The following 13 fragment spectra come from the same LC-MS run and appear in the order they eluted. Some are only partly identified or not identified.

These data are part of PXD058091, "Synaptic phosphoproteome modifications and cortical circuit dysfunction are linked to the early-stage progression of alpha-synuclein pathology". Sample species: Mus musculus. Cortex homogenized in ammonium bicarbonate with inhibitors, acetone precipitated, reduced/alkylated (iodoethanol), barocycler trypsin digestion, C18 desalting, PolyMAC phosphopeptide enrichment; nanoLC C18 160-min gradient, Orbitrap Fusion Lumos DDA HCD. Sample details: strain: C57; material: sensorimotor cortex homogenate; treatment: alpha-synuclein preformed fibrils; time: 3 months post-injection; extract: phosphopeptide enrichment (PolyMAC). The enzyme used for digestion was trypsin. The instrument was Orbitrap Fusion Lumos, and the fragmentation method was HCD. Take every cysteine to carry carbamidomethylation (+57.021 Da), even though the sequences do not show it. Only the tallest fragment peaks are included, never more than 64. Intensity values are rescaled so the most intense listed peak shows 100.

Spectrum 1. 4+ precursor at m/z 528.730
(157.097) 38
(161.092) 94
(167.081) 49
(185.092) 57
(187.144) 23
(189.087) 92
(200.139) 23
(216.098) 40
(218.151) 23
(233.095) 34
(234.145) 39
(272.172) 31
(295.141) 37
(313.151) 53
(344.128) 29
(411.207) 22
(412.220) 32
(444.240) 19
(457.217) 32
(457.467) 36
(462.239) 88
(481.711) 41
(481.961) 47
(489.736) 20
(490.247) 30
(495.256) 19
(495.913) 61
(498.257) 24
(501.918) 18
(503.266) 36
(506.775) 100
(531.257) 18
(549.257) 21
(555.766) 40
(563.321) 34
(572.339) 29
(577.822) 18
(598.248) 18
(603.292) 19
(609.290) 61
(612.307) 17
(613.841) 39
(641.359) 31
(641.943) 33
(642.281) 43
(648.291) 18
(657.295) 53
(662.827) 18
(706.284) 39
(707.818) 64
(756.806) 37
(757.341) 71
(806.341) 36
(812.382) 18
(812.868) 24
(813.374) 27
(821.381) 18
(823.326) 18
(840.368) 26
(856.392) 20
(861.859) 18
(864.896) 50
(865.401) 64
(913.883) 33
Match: STPSQVTSEEKDGHS(+79.97)PMSK 99%
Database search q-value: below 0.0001
Neutral mass: 2110.891 Da
Peak annotations: 161.092 is a(2); 189.087 is b(2); 234.145 is y(2); 295.141 is int(PSQ-H2O); 313.151 is int(PSQ); 412.220 is int(PSQV); 462.239 is y(4); 481.711 is y(17)(4+); 481.961 is y(17)(4+) M+1; 531.257 is y(5)-H3PO4; 549.257 is y(10)-H3PO4(2+); 598.248 is y(10)(2+); 641.943 is y(17)(3+); 642.281 is y(17)(3+) M+1; 657.295 is y(12)-H3PO4(2+); 706.284 is y(12)(2+); 707.818 is y(13)-H3PO4(2+); 756.806 is y(13)(2+); 806.341 is y(14)(2+); 821.381 is y(15)-H3PO4(2+); 823.326 is y(7); 840.368 is y(8)-H3PO4; 861.859 is y(15)-NH3(2+); 864.896 is y(16)-H3PO4(2+); 865.401 is y(16)-H3PO4(2+) M+1; 913.883 is y(16)(2+)

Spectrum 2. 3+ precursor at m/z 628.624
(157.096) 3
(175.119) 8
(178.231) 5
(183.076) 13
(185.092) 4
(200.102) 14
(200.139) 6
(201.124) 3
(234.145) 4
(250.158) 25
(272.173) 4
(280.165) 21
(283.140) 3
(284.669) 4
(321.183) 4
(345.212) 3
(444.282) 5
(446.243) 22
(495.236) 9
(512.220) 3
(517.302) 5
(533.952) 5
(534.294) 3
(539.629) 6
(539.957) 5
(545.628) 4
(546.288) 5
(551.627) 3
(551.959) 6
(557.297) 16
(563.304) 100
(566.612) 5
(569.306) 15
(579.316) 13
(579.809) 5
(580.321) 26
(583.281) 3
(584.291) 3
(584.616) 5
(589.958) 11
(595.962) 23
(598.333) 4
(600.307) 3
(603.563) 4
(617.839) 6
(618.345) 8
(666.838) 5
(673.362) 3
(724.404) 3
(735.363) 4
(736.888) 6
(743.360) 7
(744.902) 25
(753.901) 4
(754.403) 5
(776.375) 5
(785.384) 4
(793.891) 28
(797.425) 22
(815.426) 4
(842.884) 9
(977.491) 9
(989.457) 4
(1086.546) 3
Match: AQTTARVS(+79.97)PPES(+79.97)PRAR 80% or AQTT(+79.97)ARVSPPES(+79.97)PRAR 5%
Neutral mass: 1882.850 Da
Peak annotations, taking the likeliest candidate: 175.119 is y(1); 183.076 is b(2)-NH3; 200.102 is b(2); 250.158 is y(4)(2+); 283.140 is b(3)-H2O; 284.669 is y(5)-H3PO4(2+); 446.243 is y(8)-H3PO4(2+); 495.236 is y(8)(2+); 595.962 is precursor-H3PO4(3+); 743.360 is y(13)-H3PO4(2+); 793.891 is y(14)-H3PO4(2+); 797.425 is b(8)-H3PO4; 842.884 is y(14)(2+); 989.457 is y(8)

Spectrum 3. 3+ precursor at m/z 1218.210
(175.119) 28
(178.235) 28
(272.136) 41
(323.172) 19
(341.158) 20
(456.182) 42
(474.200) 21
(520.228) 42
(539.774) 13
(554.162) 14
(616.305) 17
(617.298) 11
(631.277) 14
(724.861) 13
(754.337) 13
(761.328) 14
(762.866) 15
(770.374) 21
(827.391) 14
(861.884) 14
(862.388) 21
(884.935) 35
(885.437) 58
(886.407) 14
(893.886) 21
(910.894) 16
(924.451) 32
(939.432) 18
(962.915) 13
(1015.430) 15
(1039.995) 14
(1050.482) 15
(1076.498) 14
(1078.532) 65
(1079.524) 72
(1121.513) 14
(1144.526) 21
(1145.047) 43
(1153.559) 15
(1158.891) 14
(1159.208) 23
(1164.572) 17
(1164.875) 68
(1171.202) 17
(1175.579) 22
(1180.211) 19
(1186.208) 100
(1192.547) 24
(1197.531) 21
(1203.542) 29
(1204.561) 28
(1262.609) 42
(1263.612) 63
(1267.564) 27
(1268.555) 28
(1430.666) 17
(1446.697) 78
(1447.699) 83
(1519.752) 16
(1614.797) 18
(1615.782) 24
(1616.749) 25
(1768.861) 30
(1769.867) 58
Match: RDS(+79.97)DM(+15.99)ASHIQQPGGHGNPGPAPSPSPGPGPGPGASER 85% or RDSDM(+15.99)AS(+79.97)HIQQPGGHGNPGPAPSPSPGPGPGPGASER 5%
Neutral mass: 3651.608 Da
Peak annotations, taking the likeliest candidate: 175.119 is y(1); 272.136 is b(2); 323.172 is int(PGPA); 341.158 is b(3)-H3PO4; 456.182 is b(4)-H3PO4; 520.228 is int(PGGHGN); 539.774 is y(12)(2+); 554.162 is b(4); 616.305 is y(6); 770.374 is y(8); 827.391 is y(9); 884.935 is y(20)(2+); 885.437 is y(20)(2+) M+1; 893.886 is b(17)-H3PO4(2+); 924.451 is y(10); 1078.532 is y(12); 1144.526 is y(26)(2+); 1262.609 is y(14); 1263.612 is y(28)-H2O(2+); 1267.564 is b(11)-H3PO4; 1446.697 is y(16); 1447.699 is y(16) M+1; 1614.797 is y(18); 1768.861 is y(20); 1769.867 is y(20) M+1

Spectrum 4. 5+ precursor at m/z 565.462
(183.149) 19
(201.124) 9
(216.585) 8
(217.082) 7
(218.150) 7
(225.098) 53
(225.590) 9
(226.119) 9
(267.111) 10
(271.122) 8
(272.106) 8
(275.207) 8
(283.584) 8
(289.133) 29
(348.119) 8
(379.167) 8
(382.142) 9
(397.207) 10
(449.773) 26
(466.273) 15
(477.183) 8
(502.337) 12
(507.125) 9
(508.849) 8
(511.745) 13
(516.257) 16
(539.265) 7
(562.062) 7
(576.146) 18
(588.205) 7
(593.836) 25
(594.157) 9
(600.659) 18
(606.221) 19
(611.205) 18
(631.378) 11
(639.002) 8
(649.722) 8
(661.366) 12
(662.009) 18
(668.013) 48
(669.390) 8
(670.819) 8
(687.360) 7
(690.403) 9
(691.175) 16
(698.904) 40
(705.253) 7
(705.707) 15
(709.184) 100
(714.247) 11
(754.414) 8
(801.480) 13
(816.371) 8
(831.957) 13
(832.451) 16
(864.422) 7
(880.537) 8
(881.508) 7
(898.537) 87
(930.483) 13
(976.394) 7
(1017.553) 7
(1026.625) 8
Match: SHS(+79.97)DSDLSDHHEPICKPGLELNKK 95%
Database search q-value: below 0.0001
Neutral mass: 2822.274 Da
Peak annotations: 201.124 is int(LS); 225.098 is b(2); 267.111 is int(HE); 275.207 is y(2); 289.133 is int(CK); 397.207 is int(PGLE); 449.773 is y(8)(2+); 466.273 is y(12)(3+); 477.183 is int(SDHH); 502.337 is y(4); 507.125 is b(4); 508.849 is b(13)(3+); 562.062 is precursor-NH3(5+); 576.146 is b(5)-H2O; 593.836 is y(10)(2+); 594.157 is b(5); 600.659 is y(15)(3+); 611.205 is b(6)-H3PO4; 631.378 is y(5); 639.002 is y(16)(3+); 649.722 is b(11)(2+); 668.013 is y(17)(3+); 691.175 is b(6)-H2O; 698.904 is y(12)(2+); 705.707 is y(18)(3+); 709.184 is b(6); 714.247 is b(12)(2+); 754.414 is y(13)-H2O(2+); 801.480 is y(7); 831.957 is y(14)(2+); 832.451 is y(14)(2+) M+1; 881.508 is y(8)-NH3; 898.537 is y(8); 1026.625 is y(9)

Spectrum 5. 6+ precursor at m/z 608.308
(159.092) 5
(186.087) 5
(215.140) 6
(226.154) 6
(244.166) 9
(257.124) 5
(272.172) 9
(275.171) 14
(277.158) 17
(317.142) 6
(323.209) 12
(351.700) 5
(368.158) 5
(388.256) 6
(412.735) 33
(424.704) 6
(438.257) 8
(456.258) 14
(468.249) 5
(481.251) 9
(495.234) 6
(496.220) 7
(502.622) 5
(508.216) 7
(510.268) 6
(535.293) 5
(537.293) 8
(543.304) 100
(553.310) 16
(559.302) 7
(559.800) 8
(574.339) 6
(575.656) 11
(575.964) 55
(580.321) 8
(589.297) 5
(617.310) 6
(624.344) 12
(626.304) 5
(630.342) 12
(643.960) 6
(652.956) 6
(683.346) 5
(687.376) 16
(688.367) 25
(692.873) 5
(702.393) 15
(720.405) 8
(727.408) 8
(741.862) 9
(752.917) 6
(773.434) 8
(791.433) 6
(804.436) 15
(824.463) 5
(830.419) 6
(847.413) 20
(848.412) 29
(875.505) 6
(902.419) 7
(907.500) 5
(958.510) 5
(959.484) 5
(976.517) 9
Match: ARPSSPSTTWHRPAS(+79.97)PCPSPGPGHALPPKPPSPR 20% or ARPSSPSTTWHRPASPCPS(+79.97)PGPGHALPPKPPSPR 15% or ARPSS(+79.97)PSTTWHRPASPCPSPGPGHALPPKPPSPR 10%
Neutral mass: 3643.804 Da
Peak annotations, taking the likeliest candidate: 159.092 is W immonium; 272.172 is y(2); 277.158 is y(5)(2+); 438.257 is y(8)(2+); 456.258 is y(4); 481.251 is b(5)-H2O; 535.293 is y(5)-H2O; 553.310 is y(5); 652.956 is b(17)(3+); 683.346 is b(7); 752.917 is y(15)(2+); 875.505 is y(8)

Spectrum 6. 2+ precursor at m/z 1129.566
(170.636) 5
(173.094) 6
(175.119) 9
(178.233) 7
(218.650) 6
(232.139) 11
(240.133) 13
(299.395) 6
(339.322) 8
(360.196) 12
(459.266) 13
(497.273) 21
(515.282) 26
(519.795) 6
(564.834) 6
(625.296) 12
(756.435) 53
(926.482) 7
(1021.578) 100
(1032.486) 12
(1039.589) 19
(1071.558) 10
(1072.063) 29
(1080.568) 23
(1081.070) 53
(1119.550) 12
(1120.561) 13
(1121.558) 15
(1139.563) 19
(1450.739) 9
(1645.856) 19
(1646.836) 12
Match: EKKEPVANQDPVS(+79.97)PSLVQGR 90%
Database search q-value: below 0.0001
Neutral mass: 2257.117 Da
Peak annotations: 175.119 is y(1); 232.139 is y(2); 240.133 is b(2)-H2O; 360.196 is y(3); 459.266 is y(4); 497.273 is b(4)-H2O; 515.282 is b(4); 625.296 is int(PVANQD); 756.435 is y(7); 1021.578 is y(10)-H3PO4; 1080.568 is precursor-H3PO4(2+); 1081.070 is precursor-H3PO4(2+) M+1; 1119.550 is y(10); 1120.561 is precursor-H2O(2+); 1121.558 is b(10)-H2O; 1139.563 is b(10); 1645.856 is y(16)-H3PO4

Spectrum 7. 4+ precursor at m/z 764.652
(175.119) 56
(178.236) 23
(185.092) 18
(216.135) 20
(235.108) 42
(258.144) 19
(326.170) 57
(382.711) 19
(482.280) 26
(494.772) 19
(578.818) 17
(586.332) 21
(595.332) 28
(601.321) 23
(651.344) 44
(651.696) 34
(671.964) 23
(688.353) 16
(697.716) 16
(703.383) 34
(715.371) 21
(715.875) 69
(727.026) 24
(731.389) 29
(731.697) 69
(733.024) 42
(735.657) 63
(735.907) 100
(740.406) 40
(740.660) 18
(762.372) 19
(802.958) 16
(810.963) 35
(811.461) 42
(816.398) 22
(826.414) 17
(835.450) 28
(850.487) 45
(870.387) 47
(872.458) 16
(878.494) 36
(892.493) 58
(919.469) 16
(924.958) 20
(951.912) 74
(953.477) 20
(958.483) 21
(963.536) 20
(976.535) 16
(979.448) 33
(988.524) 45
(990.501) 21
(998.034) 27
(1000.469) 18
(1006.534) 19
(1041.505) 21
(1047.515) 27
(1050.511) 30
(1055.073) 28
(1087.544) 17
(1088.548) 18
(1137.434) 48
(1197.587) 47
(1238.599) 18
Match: RAHSAQIAKPIRPGHYPASS(+79.97)PTAVHAVR 70% or RAHSAQIAKPIRPGHYPAS(+79.97)SPTAVHAVR 20%
Neutral mass: 3054.579 Da
Peak annotations, taking the likeliest candidate: 175.119 is y(1); 326.170 is b(6)(2+); 382.711 is b(7)(2+); 482.280 is y(4); 595.332 is b(16)(3+); 810.963 is b(15)(2+); 811.461 is b(15)(2+) M+1; 835.450 is b(8); 850.487 is y(8); 892.493 is b(16)(2+); 963.536 is b(9); 976.535 is b(18)(2+); 998.034 is y(19)-H3PO4(2+); 1000.469 is y(9)-NH3; 1006.534 is y(10)-H3PO4

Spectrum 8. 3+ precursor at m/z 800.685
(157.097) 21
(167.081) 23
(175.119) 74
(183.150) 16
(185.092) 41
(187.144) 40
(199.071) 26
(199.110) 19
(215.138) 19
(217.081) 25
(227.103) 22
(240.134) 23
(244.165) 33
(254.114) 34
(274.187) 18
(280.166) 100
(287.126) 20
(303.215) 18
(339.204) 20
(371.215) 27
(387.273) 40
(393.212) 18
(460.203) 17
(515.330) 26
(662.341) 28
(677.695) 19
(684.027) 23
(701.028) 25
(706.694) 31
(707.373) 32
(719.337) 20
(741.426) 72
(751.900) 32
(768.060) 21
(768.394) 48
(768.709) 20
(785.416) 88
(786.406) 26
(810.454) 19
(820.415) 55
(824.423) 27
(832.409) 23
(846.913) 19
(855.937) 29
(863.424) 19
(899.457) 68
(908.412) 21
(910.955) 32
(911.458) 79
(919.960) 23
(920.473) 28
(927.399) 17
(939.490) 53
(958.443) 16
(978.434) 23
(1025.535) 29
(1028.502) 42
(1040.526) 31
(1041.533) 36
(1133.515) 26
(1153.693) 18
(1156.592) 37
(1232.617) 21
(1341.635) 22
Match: TLKESDSAEGDETES(+79.97)PEQLVR 98%
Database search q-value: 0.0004
Neutral mass: 2399.033 Da
Peak annotations: 175.119 is y(1); 187.144 is a(2); 215.138 is b(2); 274.187 is y(2); 371.215 is y(6)(2+); 387.273 is y(3); 460.203 is int(KESD); 515.330 is y(4); 741.426 is y(6); 810.454 is y(7)-H3PO4; 832.409 is b(8); 908.412 is y(7); 939.490 is y(8)-H3PO4; 1040.526 is y(9)-H3PO4; 1041.533 is y(9)-H3PO4 M+1; 1133.515 is b(11); 1341.635 is y(12)-H3PO4

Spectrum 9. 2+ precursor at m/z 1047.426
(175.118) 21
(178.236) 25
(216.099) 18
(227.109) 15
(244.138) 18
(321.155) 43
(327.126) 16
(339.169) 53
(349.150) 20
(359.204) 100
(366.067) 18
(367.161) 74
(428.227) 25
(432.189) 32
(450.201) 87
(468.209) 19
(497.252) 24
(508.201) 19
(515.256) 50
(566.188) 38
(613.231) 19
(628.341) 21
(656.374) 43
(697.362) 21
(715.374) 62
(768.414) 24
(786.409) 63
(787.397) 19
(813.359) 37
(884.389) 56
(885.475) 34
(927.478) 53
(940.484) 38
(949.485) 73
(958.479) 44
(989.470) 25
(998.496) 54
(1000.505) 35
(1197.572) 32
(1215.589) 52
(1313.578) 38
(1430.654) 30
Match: (-17.03)-QSS(+79.97)VTSQSQDVASLSS(+79.97)PSR 60% or (-17.03)-QS(+79.97)SVTSQSQDVASLSS(+79.97)PSR 25% or (-17.03)-QSSVT(+79.97)SQSQDVASLSS(+79.97)PSR 10%
Neutral mass: 2092.837 Da
Peak annotations, taking the likeliest candidate: 175.118 is y(1); 216.099 is int(SQ); 244.138 is y(2)-H2O; 359.204 is y(3); 366.067 is b(3); 367.161 is b(4)-H3PO4; 428.227 is y(4)-H3PO4; 468.209 is b(5)-H3PO4; 508.201 is y(4)-H2O; 515.256 is y(5)-H3PO4; 566.188 is b(5); 613.231 is y(5); 628.341 is y(6)-H3PO4; 715.374 is y(7)-H3PO4; 786.409 is y(8)-H3PO4; 813.359 is y(7); 884.389 is y(8); 885.475 is y(9)-H3PO4; 1000.505 is y(10)-H3PO4; 1215.589 is y(12)-H3PO4; 1313.578 is y(12)

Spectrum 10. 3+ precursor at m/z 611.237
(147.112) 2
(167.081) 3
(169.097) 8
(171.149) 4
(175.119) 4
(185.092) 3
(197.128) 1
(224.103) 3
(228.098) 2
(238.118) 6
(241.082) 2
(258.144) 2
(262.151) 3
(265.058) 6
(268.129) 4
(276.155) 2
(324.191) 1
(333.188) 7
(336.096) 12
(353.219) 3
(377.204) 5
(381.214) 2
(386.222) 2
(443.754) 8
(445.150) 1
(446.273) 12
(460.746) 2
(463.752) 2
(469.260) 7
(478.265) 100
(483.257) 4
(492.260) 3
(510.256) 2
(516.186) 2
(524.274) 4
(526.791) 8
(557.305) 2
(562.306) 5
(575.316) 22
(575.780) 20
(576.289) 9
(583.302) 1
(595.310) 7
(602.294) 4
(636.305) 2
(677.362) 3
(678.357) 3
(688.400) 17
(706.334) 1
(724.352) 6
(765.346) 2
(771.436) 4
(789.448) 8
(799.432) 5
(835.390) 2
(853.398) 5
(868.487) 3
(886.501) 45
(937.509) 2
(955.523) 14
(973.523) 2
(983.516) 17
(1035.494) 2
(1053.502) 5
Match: VVS(+79.97)STS(+79.97)EEEEAFTEK 20% or VVSS(+79.97)TS(+79.97)EEEEAFTEK 20% or VVS(+79.97)S(+79.97)TSEEEEAFTEK 15% or VVS(+79.97)ST(+79.97)SEEEEAFTEK 10%
Neutral mass: 1830.689 Da
Peak annotations, taking the likeliest candidate: 147.112 is y(1); 171.149 is a(2); 258.144 is y(2)-H2O; 276.155 is y(2); 377.204 is y(3); 524.274 is y(4); 595.310 is y(5); 706.334 is y(6)-H2O; 724.352 is y(6); 835.390 is y(7)-H2O; 853.398 is y(7)

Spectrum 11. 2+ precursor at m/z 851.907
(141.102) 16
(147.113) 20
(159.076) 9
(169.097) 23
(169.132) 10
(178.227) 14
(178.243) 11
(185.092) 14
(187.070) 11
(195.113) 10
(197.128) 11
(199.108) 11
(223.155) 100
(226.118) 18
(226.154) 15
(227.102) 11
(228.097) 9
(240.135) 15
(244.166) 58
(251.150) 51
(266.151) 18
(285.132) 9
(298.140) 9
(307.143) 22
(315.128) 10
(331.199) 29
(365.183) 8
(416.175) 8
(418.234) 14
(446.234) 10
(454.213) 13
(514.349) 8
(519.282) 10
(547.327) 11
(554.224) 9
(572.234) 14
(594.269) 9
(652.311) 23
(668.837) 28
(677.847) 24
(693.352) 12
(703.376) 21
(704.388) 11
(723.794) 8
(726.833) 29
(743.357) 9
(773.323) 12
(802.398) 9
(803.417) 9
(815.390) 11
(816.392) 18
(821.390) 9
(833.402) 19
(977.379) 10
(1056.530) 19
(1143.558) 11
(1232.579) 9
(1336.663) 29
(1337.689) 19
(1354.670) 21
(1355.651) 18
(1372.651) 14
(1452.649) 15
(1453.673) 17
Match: HIPPAPLASS(+79.97)PTFCK 80% or HIPPAPLAS(+79.97)SPTFCK 20%
Neutral mass: 1701.799 Da
Peak annotations, taking the likeliest candidate: 147.113 is y(1); 223.155 is a(2); 251.150 is b(2); 266.151 is int(PPA); 307.143 is y(2); 454.213 is y(3); 547.327 is int(PPAPLA); 652.311 is y(5); 677.847 is y(13)-H3PO4(2+); 726.833 is y(13)(2+); 977.379 is y(8); 1354.670 is y(13)-H3PO4; 1452.649 is y(13)

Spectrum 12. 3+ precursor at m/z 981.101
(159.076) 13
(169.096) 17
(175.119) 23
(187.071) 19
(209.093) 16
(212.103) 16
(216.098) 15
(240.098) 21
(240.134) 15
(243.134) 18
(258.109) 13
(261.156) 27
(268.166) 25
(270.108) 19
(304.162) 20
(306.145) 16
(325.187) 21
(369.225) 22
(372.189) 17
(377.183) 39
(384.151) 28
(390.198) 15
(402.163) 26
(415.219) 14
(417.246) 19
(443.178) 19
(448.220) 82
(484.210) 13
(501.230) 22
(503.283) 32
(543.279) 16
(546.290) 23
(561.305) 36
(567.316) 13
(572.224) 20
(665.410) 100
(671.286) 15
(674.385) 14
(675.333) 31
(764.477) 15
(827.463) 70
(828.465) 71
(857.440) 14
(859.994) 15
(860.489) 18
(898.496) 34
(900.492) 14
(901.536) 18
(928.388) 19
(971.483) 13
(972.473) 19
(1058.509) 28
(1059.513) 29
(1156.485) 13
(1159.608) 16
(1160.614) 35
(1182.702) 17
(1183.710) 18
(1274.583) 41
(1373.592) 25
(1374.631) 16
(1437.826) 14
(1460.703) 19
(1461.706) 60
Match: ATLEQPETDEVEQVSESNS(+79.97)IEELER 90%
Neutral mass: 2940.281 Da
Peak annotations: 175.119 is y(1); 268.166 is b(3)-H2O; 304.162 is y(2); 415.219 is b(4); 417.246 is y(3); 543.279 is b(5); 546.290 is y(4); 675.333 is y(5); 857.440 is y(7)-H3PO4; 971.483 is y(8)-H3PO4; 1058.509 is y(9)-H3PO4; 1059.513 is y(9)-H3PO4 M+1; 1156.485 is y(9); 1274.583 is y(11)-H3PO4
Likely interfering peptide: DATNVGDEGGFAPNILENK (2+, m/z 980.97): 187.071 is b(2); 261.156 is y(2); 390.198 is y(3); 402.163 is b(4); 501.230 is b(5); 503.283 is y(4); 827.463 is y(7); 898.496 is y(8); 1159.608 is y(11); 1460.703 is y(14)

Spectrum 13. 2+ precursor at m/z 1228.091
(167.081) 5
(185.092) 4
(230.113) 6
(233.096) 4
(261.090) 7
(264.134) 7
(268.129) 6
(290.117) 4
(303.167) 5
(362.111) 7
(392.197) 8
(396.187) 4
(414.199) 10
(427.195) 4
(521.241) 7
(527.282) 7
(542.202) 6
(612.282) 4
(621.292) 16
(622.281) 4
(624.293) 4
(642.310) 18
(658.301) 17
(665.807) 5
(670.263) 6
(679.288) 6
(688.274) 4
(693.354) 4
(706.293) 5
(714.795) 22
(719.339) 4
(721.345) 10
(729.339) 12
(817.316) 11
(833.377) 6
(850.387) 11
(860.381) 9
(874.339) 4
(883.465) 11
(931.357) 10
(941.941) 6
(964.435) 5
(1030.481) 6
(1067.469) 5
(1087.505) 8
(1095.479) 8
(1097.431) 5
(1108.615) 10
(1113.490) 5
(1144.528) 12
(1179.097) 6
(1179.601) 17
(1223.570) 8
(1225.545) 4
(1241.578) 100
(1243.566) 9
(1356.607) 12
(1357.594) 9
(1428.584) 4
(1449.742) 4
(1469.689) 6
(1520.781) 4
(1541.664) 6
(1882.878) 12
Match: TGMYVATLAGSQS(+79.97)PKPLMVHMR 50% or TGMYVATLAGS(+79.97)QSPKPLMVHMR 10%
Neutral mass: 2454.167 Da
Peak annotations, taking the likeliest candidate: 290.117 is b(3); 883.465 is y(7); 1108.615 is y(9); 1179.097 is precursor-H3PO4(2+); 1179.601 is precursor-H3PO4(2+) M+1; 1449.742 is y(13)-H3PO4; 1520.781 is y(14)-H3PO4